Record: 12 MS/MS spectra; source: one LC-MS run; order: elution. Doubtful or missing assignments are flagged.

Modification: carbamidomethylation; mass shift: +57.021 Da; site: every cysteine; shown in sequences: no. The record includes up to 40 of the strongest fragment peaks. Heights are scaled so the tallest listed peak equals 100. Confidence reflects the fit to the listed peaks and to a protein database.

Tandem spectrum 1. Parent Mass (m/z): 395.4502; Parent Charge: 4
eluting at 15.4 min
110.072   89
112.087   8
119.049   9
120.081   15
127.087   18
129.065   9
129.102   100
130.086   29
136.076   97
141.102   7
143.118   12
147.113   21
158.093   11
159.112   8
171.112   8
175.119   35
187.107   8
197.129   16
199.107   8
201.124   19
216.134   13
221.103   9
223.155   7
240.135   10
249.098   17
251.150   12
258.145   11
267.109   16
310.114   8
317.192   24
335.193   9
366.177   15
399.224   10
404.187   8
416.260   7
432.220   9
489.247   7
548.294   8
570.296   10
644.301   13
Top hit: SKLDSQIYGDHTSK
Certainty: very likely
Monoisotopic mass: 1577.7686 Da
Observed mass: 1577.772 Da
Labelled peaks:
  110.07 immonium H
  129.10 y1-H2O
  130.09 y1-NH3
  136.08 immonium Y
  147.11 y1
  199.11 b2-NH3
  216.13 b2
  310.11 int. GDH
  335.19 y3
  404.19 y7++
  644.30 y6

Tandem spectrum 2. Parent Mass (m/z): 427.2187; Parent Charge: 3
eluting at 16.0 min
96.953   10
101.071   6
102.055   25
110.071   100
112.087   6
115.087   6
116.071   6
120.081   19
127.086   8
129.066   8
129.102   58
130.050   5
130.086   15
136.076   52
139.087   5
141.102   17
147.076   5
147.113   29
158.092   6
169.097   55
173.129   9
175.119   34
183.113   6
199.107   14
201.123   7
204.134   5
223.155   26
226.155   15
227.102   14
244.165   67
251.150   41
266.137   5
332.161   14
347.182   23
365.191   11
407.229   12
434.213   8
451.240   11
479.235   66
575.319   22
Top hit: HLNNPEPAYPK
Certainty: near certain
Monoisotopic mass: 1278.6357 Da
Observed mass: 1278.634 Da
Labelled peaks:
  102.06 immonium E
  110.07 immonium H
  129.10 y1-H2O
  130.09 y1-NH3
  136.08 immonium Y
  141.10 int. PA-CO
  147.11 y1
  169.10 int. PA
  199.11 int. PE-CO
  223.16 a2
  226.16 y2-H2O
  227.10 int. PE
  244.17 y2
  251.15 b2
  332.16 int. PAY
  347.18 b3-H2O
  365.19 b3
  407.23 y3
  451.24 a4
  479.24 b4
  575.32 y5

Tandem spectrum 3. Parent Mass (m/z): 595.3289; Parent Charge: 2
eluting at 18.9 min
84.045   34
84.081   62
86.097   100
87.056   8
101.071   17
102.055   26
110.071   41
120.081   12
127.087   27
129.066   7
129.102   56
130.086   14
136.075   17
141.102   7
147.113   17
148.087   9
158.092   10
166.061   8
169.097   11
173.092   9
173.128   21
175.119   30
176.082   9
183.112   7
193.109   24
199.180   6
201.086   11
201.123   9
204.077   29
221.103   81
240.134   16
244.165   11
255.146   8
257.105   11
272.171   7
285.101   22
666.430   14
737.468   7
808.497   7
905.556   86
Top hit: M[Oxidation]HPAAPLLAPR
Certainty: near certain
Monoisotopic mass: 1188.6437 Da
Observed mass: 1188.643 Da
Labelled peaks:
  86.10 immonium L/I
  110.07 immonium H
  158.09 y1-NH3
  175.12 y1
  221.10 b2-CH4SO
  240.13 int. PAA
  255.15 y2-NH3
  257.11 a2
  272.17 y2
  285.10 b2
  666.43 y6
  737.47 y7
  808.50 y8
  905.56 y9

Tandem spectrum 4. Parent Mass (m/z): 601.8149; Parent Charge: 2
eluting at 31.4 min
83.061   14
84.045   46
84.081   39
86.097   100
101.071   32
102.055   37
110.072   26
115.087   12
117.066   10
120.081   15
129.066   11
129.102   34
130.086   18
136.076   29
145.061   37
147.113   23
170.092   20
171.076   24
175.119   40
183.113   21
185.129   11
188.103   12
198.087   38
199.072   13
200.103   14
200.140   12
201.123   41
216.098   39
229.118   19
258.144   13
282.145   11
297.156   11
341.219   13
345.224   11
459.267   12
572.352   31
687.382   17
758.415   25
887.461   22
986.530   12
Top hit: EVAALDELSQK
Certainty: toss-up
Observed mass: 1201.615 Da
Labelled peaks:
  84.05 immonium E-H2O
  84.08 immonium K-NH3
  86.10 immonium L/I
  101.07 immonium Q
  102.06 a1
  129.10 y1-H2O
  130.09 y1-NH3
  147.11 y1
  201.12 a2
  229.12 b2
  258.14 y2-NH3
  282.15 b3-H2O

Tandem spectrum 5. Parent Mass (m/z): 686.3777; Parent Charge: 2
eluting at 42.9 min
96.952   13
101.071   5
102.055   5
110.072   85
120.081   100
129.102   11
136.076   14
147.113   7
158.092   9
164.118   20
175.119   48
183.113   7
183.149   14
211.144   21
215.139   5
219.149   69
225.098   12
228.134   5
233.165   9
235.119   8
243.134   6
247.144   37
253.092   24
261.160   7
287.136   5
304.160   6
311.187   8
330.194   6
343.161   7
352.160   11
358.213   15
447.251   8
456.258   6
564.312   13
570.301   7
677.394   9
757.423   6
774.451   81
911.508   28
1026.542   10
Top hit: VFVDHPLFLER
Certainty: near certain
Monoisotopic mass: 1370.7347 Da
Observed mass: 1370.741 Da
Labelled peaks:
  102.06 immonium E
  110.07 immonium H
  120.08 immonium F
  158.09 y1-NH3
  175.12 y1
  183.15 int. PL-CO
  211.14 int. PL
  215.14 int. LE-CO
  219.15 a2
  225.10 int. DH-CO
  233.17 int. LF-CO
  235.12 int. HP
  243.13 int. LE
  247.14 b2
  253.09 int. DH
  261.16 int. LF
  287.14 y2-NH3
  304.16 y2
  330.19 y5-H2O++
  352.16 int. VDH
  358.21 int. PLF
  447.25 y7-H2O++
  456.26 y7++
  564.31 y4
  677.39 y5
  757.42 y6-NH3
  774.45 y6
  911.51 y7
  1026.54 y8

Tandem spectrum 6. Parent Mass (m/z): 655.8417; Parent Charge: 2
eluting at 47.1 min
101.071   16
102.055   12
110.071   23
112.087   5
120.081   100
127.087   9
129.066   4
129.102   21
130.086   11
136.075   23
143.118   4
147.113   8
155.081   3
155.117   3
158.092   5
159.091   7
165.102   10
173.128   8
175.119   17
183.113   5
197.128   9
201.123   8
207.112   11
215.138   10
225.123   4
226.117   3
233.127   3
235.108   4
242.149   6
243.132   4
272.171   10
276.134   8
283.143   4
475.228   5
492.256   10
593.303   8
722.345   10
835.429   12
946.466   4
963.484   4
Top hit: LSFQLETPYGR
Certainty: near certain
Monoisotopic mass: 1309.6667 Da
Observed mass: 1309.669 Da
Labelled peaks:
  101.07 immonium Q
  102.06 immonium E
  112.09 immonium R-NH3
  120.08 immonium F
  136.08 immonium Y
  158.09 y1-NH3
  173.13 a2
  175.12 y1
  183.11 b2-H2O
  201.12 b2
  207.11 int. SF-CO
  215.14 int. LE-CO
  225.12 int. LE-H2O
  235.11 int. SF
  242.15 int. QL
  243.13 int. LE
  276.13 int. FQ
  475.23 y4-NH3
  492.26 y4
  593.30 y5
  722.35 y6
  835.43 y7
  946.47 y8-NH3
  963.48 y8

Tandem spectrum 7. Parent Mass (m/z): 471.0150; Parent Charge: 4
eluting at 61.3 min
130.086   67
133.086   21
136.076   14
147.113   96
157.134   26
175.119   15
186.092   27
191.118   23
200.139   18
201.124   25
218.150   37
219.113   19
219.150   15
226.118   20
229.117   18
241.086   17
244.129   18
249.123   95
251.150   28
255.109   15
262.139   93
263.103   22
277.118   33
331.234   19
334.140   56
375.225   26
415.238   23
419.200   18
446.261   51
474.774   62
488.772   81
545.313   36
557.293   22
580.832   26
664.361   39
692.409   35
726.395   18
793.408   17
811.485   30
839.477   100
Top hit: FDRPPLLHLAFQALDK
Certainty: near certain
Monoisotopic mass: 1880.0309 Da
Observed mass: 1880.031 Da
Labelled peaks:
  130.09 y1-NH3
  147.11 y1
  191.12 int. AF-CO
  201.12 int. LD-CO
  219.11 int. AF
  229.12 int. LD
  244.13 y2-H2O
  251.15 int. LH
  262.14 y2
  263.10 b2
  375.23 y3
  419.20 b3
  446.26 y4
  488.77 b8++
  545.31 b9++
  557.29 y5-NH3
  580.83 b10++
  726.40 b6
  811.49 a7
  839.48 b7

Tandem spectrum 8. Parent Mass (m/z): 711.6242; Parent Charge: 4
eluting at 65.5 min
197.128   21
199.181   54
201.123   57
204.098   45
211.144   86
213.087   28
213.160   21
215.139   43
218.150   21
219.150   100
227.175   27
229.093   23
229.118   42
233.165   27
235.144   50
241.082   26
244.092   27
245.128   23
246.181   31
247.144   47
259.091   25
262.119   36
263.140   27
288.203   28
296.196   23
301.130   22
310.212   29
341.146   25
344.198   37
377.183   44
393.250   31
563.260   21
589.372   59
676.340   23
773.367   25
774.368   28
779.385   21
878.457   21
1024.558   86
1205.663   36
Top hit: FVEESSIPLVTIFNNEPSNHPFVVK
Certainty: toss-up
Observed mass: 2842.468 Da
Labelled peaks:
  219.15 a2
  246.18 y2
  247.14 b2
  310.21 int. PLV
  341.15 int. NEP
  344.20 int. PFV
  589.37 y5
  774.37 b7-H2O
  1024.56 y9

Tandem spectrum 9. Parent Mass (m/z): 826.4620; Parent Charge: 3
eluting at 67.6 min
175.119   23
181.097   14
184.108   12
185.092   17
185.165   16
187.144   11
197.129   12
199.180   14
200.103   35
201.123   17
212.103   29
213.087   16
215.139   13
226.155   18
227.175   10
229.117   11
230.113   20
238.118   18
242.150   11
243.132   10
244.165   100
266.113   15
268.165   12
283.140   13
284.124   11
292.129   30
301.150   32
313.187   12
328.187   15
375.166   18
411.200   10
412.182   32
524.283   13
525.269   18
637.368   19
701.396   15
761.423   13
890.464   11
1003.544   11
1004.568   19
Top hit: QTAQLIYQTALLESGFLLKDPK
Certainty: toss-up
Observed mass: 2476.364 Da
Labelled peaks:
  199.18 int. LI-CO
  200.10 int. AQ
  212.10 b2-H2O
  213.09 b2-NH3
  215.14 int. LE-CO
  226.16 y2-H2O
  227.18 int. LI
  230.11 b2
  242.15 int. QL
  243.13 int. LE
  244.17 y2
  283.14 b3-H2O
  284.12 b3-NH3
  292.13 int. YQ
  301.15 b3
  313.19 int. AQL
  411.20 b4-H2O
  412.18 b4-NH3
  524.28 b5-H2O
  525.27 b5-NH3
  637.37 b6-H2O
  1004.57 y9

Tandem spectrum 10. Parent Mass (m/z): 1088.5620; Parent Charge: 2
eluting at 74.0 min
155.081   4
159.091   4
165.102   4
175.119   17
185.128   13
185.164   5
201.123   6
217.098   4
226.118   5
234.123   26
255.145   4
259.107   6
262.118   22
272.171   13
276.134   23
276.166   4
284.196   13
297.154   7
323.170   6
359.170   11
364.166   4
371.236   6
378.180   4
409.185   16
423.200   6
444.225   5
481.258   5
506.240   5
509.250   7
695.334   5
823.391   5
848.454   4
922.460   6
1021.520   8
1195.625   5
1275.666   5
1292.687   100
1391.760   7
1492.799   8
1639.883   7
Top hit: NFFQFTVPGPAWWQVVPR
Certainty: near certain
Monoisotopic mass: 2175.1054 Da
Observed mass: 2175.109 Da
Labelled peaks:
  155.08 int. PG
  159.09 immonium W
  175.12 y1
  201.12 int. TV
  226.12 int. GPA
  234.12 a2
  255.15 y2-NH3
  262.12 b2
  272.17 y2
  276.13 int. FQ
  323.17 int. PGPA
  371.24 y3
  409.19 b3
  423.20 int. FFQ
  509.25 int. PGPAW
  1195.63 y10
  1275.67 y11-NH3
  1292.69 y11
  1391.76 y12
  1492.80 y13
  1639.88 y14

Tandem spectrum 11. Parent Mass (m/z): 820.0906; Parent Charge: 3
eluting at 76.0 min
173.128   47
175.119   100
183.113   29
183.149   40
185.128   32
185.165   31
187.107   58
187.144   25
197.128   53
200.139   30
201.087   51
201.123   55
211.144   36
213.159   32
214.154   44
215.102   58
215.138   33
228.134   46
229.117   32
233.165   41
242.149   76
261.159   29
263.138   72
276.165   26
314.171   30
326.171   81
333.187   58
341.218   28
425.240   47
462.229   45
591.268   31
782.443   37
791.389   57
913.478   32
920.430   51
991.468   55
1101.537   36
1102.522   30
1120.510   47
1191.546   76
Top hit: QIVDVVGAMLQIAEAESLEEGTR
Certainty: likely
Alternative assignments: QLVDVVGAMLQIAEAESLEEGTR (long shot)
Leucine and isoleucine cannot be told apart here.
Observed mass: 2457.250 Da
Labelled peaks under the best match:
  173.13 int. SL-CO
  175.12 y1
  183.11 int. SL-H2O
  185.13 int. IA
  185.17 int. IV-CO
  187.11 int. VD-CO
  201.09 int. AE
  201.12 int. SL
  213.16 int. IV
  214.15 a2
  215.10 int. VD
  228.13 int. VGA
  242.15 b2
  276.17 y2
  314.17 int. VDV
  333.19 y3
  341.22 b3
  462.23 y4
  591.27 y5
  782.44 b8
  791.39 y7
  913.48 b9
  920.43 y8
  991.47 y9
  1120.51 y10
  1191.55 y11

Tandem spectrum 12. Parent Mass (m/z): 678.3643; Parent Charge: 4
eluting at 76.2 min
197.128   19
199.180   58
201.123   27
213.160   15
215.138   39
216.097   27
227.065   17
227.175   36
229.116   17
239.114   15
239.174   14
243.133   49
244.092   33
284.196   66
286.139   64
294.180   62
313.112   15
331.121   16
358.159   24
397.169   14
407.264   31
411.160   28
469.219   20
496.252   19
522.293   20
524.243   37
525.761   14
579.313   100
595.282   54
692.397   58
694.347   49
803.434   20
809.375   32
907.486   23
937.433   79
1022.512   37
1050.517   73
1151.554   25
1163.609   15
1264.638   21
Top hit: GDTHLAVDQLILGILEDSQIGDLFK
Certainty: near certain
Monoisotopic mass: 2709.4225 Da
Observed mass: 2709.428 Da
Labelled peaks:
  199.18 int. LI-CO
  201.12 int. DL-CO
  215.14 int. LE-CO
  216.10 int. SQ
  227.18 int. LI
  229.12 int. DL
  239.11 int. TH
  243.13 int. LE
  244.09 int. DQ
  284.20 int. LAV
  286.14 int. AVD
  294.18 y2
  313.11 int. DSQ-H2O
  331.12 int. DSQ
  358.16 int. LED
  407.26 y3
  411.16 b4
  469.22 b9++
  496.25 a5
  522.29 y4
  524.24 b5
  525.76 b10++
  579.31 y5
  595.28 b6
  692.40 y6
  694.35 b7
  803.43 y7-NH3
  809.38 b8
  907.49 y8
  937.43 b9
  1022.51 y9
  1050.52 b10
  1151.55 y10
  1163.61 b11
  1264.64 y11

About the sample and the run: The digesting enzyme was trypsin. Method used for fragmentation: HCD.